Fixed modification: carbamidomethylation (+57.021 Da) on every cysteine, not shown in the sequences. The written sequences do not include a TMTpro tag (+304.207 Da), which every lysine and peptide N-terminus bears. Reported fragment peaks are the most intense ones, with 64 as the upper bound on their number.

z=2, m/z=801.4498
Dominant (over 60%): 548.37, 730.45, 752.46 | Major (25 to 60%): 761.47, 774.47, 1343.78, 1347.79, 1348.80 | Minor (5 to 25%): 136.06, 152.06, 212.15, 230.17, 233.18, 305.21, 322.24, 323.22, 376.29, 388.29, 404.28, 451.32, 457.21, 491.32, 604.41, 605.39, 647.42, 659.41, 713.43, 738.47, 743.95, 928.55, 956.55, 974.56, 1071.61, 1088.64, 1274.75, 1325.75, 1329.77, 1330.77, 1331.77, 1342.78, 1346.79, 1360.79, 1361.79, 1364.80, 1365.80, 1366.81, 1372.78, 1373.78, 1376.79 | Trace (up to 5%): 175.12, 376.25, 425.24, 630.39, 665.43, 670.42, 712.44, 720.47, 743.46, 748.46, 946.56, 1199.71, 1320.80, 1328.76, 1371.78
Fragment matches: 305.21 cleaved tag; 376.29 a(1); 404.28 b(1); 451.32 y(1); 491.32 b(2); 548.37 y(2); 630.39 b(3)-17; 647.42 b(3); 659.41 y(3)-18; 730.45 b(4)-98; 752.46 precursor-98^2; 774.47 y(4); 956.55 b(6)-98
Match: VSRT[Phospho]PEPK
Assignment confidence: firm, 99%
Mods: phosphorylation on T4; Chemical formula: C55[13C]14H119N14[15N]4O22P; Calculated monoisotopic mass: 1600.8835 Da; Precursor error: +1.0 ppm; Intensity explained: 43%; Backbone bonds with an ion: 6 of 7; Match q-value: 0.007; Taxon: Mus musculus; Measured neutral mass: 1600.885 Da; Order not shown by the fragments: P5-E6

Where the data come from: Species of origin: Mus musculus. Proteins were digested with trypsin. Instrument: Q Exactive HF; fragmentation: HCD.